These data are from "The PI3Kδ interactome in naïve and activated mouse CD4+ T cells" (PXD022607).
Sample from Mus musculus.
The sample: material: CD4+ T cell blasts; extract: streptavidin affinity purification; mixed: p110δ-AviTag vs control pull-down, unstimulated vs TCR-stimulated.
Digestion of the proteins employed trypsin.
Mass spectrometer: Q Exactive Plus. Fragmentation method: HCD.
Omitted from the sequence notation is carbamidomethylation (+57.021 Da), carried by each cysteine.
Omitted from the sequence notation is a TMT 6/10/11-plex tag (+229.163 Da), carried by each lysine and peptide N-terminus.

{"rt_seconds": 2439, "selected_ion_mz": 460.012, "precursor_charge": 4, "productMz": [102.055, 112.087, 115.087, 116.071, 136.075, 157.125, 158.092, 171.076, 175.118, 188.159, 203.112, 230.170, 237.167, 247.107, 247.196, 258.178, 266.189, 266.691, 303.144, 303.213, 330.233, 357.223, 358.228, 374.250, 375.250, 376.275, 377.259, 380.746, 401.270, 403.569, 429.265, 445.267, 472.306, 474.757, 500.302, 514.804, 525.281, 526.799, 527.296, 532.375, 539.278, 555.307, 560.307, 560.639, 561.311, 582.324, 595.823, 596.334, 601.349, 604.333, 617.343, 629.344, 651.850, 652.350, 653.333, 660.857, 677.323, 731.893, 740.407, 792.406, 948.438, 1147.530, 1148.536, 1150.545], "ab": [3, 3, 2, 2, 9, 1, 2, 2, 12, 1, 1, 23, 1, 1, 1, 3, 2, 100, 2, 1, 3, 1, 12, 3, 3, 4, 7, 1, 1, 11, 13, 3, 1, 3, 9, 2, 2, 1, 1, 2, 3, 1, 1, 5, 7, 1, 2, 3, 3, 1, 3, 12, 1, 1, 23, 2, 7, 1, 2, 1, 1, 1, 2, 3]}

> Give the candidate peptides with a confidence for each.
QAAEYREIDKR
P(correct): 99%

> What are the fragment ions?
y1 (175.118); y2 (532.375); y2^2 (266.691); y4^2 (380.746); y5^2 (445.267); y7^3 (403.569); y10^2 (740.407); b1 (358.228); b2 (429.265); b3 (500.302); b4 (629.344); b5 (792.406); b6^2 (474.757); b7^2 (539.278); b8^2 (595.823); b9^2 (653.333); y1-NH3 (158.092); y2-NH3^2 (258.178); y6-NH3^2 (514.804); y7-NH3^2 (596.334); y8-NH3^2 (660.857); y10-NH3^2 (731.893); a1 (330.233); a2 (401.270); a3 (472.306); a4 (601.349); imm(E) (102.055); imm(R-NH3) (112.087); imm(Y) (136.075); whole tag (230.170)